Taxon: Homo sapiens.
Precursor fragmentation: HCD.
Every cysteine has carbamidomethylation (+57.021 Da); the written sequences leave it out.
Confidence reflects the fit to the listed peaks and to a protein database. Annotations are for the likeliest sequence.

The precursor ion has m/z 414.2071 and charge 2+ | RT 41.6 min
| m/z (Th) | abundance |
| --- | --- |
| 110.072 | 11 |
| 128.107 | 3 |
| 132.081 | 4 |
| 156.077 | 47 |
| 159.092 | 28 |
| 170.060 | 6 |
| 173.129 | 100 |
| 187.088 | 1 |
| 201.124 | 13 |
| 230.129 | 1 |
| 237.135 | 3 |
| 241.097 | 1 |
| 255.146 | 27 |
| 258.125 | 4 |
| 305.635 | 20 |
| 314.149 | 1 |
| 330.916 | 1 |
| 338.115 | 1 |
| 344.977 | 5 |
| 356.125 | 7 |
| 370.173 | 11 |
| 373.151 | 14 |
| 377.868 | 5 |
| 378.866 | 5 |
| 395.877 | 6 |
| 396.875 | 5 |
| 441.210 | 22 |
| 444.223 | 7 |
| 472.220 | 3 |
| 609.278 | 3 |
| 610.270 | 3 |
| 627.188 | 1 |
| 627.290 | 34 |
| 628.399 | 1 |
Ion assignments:
  110.07 H immonium
  156.08 y1
  159.09 W immonium
  173.13 a2
  201.12 b2
  230.13 internal-WA-CO
  237.14 y2-H2O
  255.15 y2
  258.13 internal-WA
  314.15 y5++
  370.17 y3
  373.15 internal-WAD
  441.21 y4
  472.22 internal-WADV
  609.28 y5-H2O
  627.29 y5
ID: SLWADVH [secure]
Modified residues: none
Calculated mass: 826.3974 Da
Precursor error: +2.8 ppm
Residues whose order the peaks leave open: S1-L2